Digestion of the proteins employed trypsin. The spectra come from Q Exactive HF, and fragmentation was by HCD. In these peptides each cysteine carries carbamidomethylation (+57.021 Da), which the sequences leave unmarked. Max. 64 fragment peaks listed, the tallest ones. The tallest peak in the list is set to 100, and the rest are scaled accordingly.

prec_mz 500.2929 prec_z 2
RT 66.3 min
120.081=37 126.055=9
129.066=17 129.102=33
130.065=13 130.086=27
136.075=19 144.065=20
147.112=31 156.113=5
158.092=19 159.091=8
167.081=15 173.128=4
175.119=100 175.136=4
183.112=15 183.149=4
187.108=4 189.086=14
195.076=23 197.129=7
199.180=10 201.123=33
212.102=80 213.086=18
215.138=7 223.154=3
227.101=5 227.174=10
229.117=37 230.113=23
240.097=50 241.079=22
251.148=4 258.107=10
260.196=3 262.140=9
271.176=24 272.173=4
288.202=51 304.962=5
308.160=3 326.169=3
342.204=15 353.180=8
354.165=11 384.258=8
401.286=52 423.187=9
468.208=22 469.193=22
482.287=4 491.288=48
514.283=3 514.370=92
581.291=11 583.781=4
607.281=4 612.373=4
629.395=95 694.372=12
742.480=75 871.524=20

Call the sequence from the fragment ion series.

Precursor: m/z 500.2929; charge: 2+; neutral mass: 998.571 Da.

y ladder as read from the C-terminus, with water plus a proton (19.018) as the base:
y1 175.119: +156.101 = R
y2 288.202: +113.083 = L/I
y3 401.286: +113.084 = L/I
y4 514.370: +113.084 = L/I
y5 629.395: +115.025 = D
y6 742.480: +113.085 = L/I
y7 871.524: +129.044 = E
Interval from the last y ion to the full peptide (MH+): 128.05 = Q

The matched peptide reads QELDLLLR and has a calculated mass of 998.576 Da. The masses do not tell L from I, so that choice is not read from the ladders.

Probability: 95%
Marked peaks: 158.092 y1-17; 175.119 y1; 199.180 int LL-28; 201.123 int LD-28; 227.174 int LL; 229.117 int LD; 230.113 a2; 240.097 b2-18; 241.079 b2-17; 258.107 b2; 271.176 y2-17; 288.202 y2; 342.204 int LDL; 353.180 b3-18; 354.165 b3-17; 384.258 y3-17; 401.286 y3; 468.208 b4-18; 469.193 b4-17; 491.288 parent-18^2; 514.370 y4; 581.291 b5-18; 612.373 y5-17; 629.395 y5; 694.372 b6-18; 742.480 y6; 871.524 y7